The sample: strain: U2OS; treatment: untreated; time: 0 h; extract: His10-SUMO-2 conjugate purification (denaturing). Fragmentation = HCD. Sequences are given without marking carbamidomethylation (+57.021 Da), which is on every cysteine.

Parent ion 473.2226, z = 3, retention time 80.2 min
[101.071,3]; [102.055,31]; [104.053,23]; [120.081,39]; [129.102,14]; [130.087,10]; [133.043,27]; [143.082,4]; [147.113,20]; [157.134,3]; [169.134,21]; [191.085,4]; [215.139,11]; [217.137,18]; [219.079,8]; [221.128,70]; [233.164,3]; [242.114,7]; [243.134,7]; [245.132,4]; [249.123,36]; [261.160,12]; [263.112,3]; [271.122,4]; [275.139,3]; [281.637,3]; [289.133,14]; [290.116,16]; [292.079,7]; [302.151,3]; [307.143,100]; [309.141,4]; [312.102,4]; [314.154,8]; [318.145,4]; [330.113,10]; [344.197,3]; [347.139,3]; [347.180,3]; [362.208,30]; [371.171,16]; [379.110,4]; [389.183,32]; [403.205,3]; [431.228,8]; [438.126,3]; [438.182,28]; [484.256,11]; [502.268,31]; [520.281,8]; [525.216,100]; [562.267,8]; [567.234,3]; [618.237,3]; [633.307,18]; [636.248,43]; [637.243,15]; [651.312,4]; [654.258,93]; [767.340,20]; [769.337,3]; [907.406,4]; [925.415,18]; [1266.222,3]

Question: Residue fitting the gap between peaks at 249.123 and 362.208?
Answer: That is a gap of 113.085, so it matches leucine or isoleucine (L/I) (residue mass 113.084).

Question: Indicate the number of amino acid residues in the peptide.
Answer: Number of residues: 12.

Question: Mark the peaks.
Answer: 147.113 (y1+), 307.143 (y2+), 438.182 (y3+), 525.216 (y4+), 263.112 (y4++), 654.258 (y5+), 767.340 (y6+), 925.415 (y8+), 249.123 (b2+), 362.208 (b3+), 651.312 (b6+), 129.102 (y1-H2O+), 130.087 (y1-NH3+), 289.133 (y2-H2O+), 290.116 (y2-NH3+), 636.248 (y5-H2O+), 907.406 (y8-H2O+), 344.197 (b3-H2O+), 562.267 (b5-H2O+), 633.307 (b6-H2O+), 221.128 (a2+), 191.085 (internal-MS-CO), 215.139 (internal-LE-CO), 217.137 (internal-LM-CO), 219.079 (internal-MS), 233.164 (internal-FL-CO), 243.134 (internal-LE), 245.132 (internal-LM), 261.160 (internal-FL), 292.079 (internal-MC), 379.110 (internal-SMC), 102.055 (immonium E), 104.053 (immonium M), 120.081 (immonium F), 133.043 (immonium C(cam))

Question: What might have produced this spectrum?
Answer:
- TFLMSALESMCK	99%

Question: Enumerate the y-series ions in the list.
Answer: y1, y2, y3, y4, y5, y6 and y8.